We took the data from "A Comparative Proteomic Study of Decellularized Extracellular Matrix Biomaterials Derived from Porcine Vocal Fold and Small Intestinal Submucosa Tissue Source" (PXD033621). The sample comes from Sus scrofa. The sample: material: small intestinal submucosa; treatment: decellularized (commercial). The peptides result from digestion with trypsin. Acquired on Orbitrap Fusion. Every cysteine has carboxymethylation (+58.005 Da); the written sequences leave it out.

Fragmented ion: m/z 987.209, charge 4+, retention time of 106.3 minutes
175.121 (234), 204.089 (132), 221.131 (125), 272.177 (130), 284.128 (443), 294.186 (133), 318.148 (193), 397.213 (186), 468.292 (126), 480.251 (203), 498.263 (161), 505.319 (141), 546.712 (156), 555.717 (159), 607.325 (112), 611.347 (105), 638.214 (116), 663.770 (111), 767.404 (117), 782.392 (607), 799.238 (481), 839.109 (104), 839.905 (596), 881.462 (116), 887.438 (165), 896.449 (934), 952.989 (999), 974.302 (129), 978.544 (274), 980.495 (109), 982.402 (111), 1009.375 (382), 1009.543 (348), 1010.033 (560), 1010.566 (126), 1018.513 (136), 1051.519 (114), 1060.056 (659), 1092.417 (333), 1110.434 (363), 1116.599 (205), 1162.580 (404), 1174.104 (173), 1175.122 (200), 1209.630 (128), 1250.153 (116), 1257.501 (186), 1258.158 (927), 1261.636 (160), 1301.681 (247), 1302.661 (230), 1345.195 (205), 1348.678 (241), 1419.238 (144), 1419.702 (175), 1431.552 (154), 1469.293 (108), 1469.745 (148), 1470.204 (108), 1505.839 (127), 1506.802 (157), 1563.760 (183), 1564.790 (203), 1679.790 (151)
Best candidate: CPDYTCPITFSSPADITILLDGSASVGSHNFDTTKR
Conf.: good, 90%
Other candidates: PCDYTCPITFSSPADITILLDGSASVGSHNFDTTKR - speculative, 5%
Modified residues: only the fixed ones | Theoretical neutral mass: 3944.8084 Da | Share of listed intensity explained: 70% | Cleavages seen: 25 of 35 | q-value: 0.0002 | Precursor neutral mass: 3944.807 Da
Fragment matches under the best match:
175.121 234 y1
204.089 132 ?
221.131 125 ?
272.177 130 ?
284.128 443 internal PAD
294.186 133 ?
318.148 193 ?
397.213 186 internal PADI
468.292 126 ?
480.251 203 ?
498.263 161 internal PADIT
505.319 141 y4
546.712 156 ?
555.717 159 ?
607.325 112 ?
611.347 105 internal PADITI
638.214 116 b5
663.770 111 ?
767.404 117 y6
782.392 607 y15(2+)
799.238 481 b6
839.109 104 y24(3+)
839.905 596 y16(2+)
881.462 116 y7
887.438 165 y17-18(2+)
896.449 934 y17(2+)
952.989 999 y18(2+)
974.302 129 ?
978.544 274 ?
980.495 109 ?
982.402 111 ?
1009.375 382 b8
1009.543 348 y19(2+)
1010.033 560 ?
1010.566 126 ?
1018.513 136 y8
1051.519 114 ?
1060.056 659 y20(2+)
1092.417 333 b9-18
1110.434 363 b9
1116.599 205 y21(2+)
1162.580 404 y10
1174.104 173 y22(2+)
1175.122 200 ?
1209.630 128 y23(2+)
1250.153 116 ?
1257.501 186 b10
1258.158 927 y24(2+)
1261.636 160 y11
1301.681 247 y25(2+)
1302.661 230 ?
1345.195 205 y26(2+)
1348.678 241 y12
1419.238 144 ?
1419.702 175 y13
1431.552 154 b12
1469.293 108 ?
1469.745 148 ?
1470.204 108 ?
1505.839 127 ?
1506.802 157 ?
1563.760 183 y15
1564.790 203 ?
1679.790 151 ?